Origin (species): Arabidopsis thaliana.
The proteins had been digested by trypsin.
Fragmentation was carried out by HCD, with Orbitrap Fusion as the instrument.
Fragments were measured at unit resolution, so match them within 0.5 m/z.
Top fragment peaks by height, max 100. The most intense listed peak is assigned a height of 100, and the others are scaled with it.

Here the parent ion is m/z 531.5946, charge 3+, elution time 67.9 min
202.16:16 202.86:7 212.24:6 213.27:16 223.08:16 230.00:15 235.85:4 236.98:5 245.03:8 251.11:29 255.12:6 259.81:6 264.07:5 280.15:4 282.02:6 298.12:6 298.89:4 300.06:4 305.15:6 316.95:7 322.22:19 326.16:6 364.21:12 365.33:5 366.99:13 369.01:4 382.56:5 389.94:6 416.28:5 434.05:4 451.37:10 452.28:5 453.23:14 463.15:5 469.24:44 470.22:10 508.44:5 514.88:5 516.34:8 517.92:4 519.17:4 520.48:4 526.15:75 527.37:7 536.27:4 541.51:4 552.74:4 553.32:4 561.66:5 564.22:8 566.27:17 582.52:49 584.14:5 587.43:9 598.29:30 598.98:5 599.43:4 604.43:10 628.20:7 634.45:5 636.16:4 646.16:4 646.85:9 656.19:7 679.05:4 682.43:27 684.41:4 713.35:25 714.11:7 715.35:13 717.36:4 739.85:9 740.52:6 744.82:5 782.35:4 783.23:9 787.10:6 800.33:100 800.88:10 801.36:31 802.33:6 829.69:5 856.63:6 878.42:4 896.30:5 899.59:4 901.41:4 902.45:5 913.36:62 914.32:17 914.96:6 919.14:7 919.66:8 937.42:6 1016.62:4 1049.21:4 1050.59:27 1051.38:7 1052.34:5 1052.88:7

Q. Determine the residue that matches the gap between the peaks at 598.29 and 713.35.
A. The step is 115.06; aspartate (D) has residue mass 115.03 and matches it.

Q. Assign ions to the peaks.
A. {"202.16": "a2", "230.00": "b2", "322.22": "y2", "469.24": "y3", "470.22": "y3 13C", "582.52": "y9^2", "598.29": "y4", "682.43": "y11^2", "713.35": "y5", "739.85": "y12^2", "800.33": "y6", "913.36": "y7", "914.32": "y7 13C", "1050.59": "y8"}

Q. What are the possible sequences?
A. NDSLLHISDEFFR
Posterior probability: 99%

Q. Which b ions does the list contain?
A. b2.

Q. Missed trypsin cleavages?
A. No missed cleavages.

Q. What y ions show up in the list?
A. y2, y3, y4, y5, y6, y7, y8, y9, y11 and y12.

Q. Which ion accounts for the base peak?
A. Ion y6 is the peak at m/z 800.33: the last 6 residues (SDEFFR), charge 1+.